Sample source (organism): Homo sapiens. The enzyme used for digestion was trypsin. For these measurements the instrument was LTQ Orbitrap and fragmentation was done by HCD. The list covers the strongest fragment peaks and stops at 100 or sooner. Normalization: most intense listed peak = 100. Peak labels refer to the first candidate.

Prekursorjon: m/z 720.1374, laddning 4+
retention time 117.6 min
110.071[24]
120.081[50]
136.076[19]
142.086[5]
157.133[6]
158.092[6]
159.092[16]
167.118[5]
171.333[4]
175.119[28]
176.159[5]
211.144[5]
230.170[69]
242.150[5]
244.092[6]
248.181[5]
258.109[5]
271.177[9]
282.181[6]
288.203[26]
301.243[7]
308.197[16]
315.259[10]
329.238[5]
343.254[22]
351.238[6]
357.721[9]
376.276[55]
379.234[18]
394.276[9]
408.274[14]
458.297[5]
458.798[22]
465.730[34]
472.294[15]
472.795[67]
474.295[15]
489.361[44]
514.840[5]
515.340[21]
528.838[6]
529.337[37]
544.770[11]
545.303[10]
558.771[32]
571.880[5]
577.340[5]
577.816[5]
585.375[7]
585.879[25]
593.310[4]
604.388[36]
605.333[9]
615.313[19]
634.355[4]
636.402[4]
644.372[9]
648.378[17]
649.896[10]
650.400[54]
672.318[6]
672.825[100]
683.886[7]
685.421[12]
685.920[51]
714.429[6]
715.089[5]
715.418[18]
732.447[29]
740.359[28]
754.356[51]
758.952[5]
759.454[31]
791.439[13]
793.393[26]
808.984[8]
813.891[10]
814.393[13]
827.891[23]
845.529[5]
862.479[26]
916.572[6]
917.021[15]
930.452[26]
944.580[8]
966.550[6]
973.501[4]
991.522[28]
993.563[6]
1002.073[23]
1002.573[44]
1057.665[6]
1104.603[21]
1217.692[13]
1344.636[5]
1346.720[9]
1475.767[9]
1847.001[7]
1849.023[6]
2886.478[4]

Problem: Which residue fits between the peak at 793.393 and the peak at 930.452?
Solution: gap=137.059; residue=histidine (H); residue mass=137.059

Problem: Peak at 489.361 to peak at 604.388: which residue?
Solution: For a gap of 115.027, the match is aspartate (D), with residue mass 115.027.

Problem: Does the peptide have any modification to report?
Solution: Yes, modified as follows: a TMT 6/10/11-plex tag on the N-terminus and a TMT 6/10/11-plex tag on K20.

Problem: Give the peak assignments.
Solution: y1 (376.276), y2 (489.361), y3 (604.388), y4 (732.447), y5 (845.529), y6 (916.572), y10^2 (685.920), b3 (593.310), b5 (793.393), b6 (930.452), b6^2 (465.730), b7^2 (558.771), b8^2 (615.313), b9 (1344.636), b9^2 (672.825), b10^2 (754.356), b11^2 (827.891), y4-H2O (714.429), y4-NH3 (715.418), y4-H2O^2 (357.721), internal PLA (282.181), internal PPL (308.197), internal PPLA (379.234), immonium H (110.071), immonium F (120.081), immonium Y (136.076), immonium W (159.092), whole tag (230.170)

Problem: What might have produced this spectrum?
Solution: [TMT6plex]-FSEAEHWLDYFPPLAIQDLK[TMT6plex] (confidence 0.99)
Apparently also in the isolation window: [TMT6plex]-VK[TMT6plex]EEIIEAFVQELR (3+, m/z 721.09): y1 (175.119), y2 (288.203), y4 (545.303), y5 (644.372), y6 (791.439), y7 (862.479), b4 (944.580), y8 (991.522), b5 (1057.665), y9 (1104.603), y10 (1217.692), y12 (1475.767)